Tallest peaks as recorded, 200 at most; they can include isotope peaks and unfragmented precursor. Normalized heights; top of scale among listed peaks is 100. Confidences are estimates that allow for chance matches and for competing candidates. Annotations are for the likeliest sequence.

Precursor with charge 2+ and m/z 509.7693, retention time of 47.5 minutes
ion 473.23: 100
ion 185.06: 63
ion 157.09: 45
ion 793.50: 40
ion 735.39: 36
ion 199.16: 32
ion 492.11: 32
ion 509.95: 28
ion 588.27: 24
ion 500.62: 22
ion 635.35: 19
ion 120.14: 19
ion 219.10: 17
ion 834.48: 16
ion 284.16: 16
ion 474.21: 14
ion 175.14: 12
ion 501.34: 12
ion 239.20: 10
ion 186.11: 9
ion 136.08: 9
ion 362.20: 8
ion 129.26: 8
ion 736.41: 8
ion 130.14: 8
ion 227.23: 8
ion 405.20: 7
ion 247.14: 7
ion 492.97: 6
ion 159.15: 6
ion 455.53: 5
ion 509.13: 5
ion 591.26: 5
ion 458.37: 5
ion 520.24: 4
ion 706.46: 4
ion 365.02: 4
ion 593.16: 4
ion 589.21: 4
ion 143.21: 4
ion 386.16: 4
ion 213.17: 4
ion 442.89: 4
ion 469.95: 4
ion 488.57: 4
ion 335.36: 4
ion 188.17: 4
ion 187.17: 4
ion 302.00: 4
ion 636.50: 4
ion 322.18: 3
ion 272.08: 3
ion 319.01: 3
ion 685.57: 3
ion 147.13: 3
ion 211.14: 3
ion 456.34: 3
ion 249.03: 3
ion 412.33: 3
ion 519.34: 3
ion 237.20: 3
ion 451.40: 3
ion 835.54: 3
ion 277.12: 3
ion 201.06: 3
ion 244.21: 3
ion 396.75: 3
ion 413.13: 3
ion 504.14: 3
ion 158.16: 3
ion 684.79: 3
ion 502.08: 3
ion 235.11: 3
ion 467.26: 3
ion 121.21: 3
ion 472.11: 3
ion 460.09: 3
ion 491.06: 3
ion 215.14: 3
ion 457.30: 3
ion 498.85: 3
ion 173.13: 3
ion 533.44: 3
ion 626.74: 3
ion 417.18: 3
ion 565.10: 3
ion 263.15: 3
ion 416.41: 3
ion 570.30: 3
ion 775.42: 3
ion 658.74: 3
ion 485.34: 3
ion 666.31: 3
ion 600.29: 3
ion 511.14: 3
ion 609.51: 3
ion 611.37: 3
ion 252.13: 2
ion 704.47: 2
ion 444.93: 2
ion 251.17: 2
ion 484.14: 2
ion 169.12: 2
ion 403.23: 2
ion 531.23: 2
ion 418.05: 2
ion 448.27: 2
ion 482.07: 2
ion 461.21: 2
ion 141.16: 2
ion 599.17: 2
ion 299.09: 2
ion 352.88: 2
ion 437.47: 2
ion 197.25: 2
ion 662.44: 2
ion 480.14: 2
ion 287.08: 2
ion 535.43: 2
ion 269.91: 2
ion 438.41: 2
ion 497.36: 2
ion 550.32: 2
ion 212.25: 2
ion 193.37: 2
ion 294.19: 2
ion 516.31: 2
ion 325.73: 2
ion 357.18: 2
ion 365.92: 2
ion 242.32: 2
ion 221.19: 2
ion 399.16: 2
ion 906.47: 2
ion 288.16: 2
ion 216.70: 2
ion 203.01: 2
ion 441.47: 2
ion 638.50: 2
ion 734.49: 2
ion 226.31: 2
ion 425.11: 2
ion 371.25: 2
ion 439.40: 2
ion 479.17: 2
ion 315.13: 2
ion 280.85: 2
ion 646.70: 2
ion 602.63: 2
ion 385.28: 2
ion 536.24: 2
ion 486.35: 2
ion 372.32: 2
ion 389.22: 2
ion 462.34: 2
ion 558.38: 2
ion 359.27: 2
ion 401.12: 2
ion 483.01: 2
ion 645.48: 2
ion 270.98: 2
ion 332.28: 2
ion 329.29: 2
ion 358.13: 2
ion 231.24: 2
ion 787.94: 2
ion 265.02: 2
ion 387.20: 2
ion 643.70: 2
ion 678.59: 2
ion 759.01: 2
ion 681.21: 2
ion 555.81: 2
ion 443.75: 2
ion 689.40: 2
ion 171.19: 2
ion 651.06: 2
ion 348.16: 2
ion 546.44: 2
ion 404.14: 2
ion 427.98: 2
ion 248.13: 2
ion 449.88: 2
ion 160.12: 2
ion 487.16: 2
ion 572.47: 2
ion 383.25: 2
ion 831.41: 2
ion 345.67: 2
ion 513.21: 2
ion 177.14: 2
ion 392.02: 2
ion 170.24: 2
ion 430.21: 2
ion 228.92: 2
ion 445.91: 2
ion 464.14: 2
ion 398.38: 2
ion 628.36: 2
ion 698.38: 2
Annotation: 175.14 = y1 +R; 473.23 = y4 +PSN; 588.27 = y5 +D; 735.39 = y6 +F; 834.48 = y7 +V; 185.06 = b2 +AL; 284.16 = b3 +V; 570.30 = y5-H2O; 157.09 = a2; 500.62 = precursor-H2O^2; 120.14 = imm. F; 474.21 = y4 iso1; 589.21 = y5 iso1; 736.41 = y6 iso1; 835.54 = y7 iso1
ID: ALVFDPSNR
Confidence in the match: almost certain
Lower-ranked matches: none in contention
Modified residues: none; Formula: C45H71N13O14; Calculated monoisotopic mass: 1017.5243 Da; Mass error: -0.3 ppm; Backbone bonds with an ion: 5 of 8; Neutral mass: 1017.524 Da

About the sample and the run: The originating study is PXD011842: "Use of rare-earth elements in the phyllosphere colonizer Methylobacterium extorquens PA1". Species: Methylorubrum extorquens PA1. Cleavage enzyme: trypsin. Recorded with HCD fragmentation (instrument: Orbitrap Fusion). MS2 resolution: low (0.5 m/z tolerance).